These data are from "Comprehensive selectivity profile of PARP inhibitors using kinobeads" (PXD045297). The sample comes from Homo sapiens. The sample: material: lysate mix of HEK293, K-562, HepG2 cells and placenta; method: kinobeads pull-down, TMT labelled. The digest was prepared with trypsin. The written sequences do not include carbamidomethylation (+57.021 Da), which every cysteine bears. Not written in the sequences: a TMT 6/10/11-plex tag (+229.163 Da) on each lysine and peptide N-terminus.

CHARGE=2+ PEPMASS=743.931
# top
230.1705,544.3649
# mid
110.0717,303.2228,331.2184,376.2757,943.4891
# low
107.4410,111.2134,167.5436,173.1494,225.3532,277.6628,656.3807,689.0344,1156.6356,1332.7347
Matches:
1. TPLDTADPAK: 75%
Observed mass: 1485.847 Da
Assigned peaks: whole tag 230.1705 | a1 303.2228 | b1 331.2184 | y1 376.2757 | y3 544.3649 | b4 656.3807 | b7 943.4891 | y9 1156.6356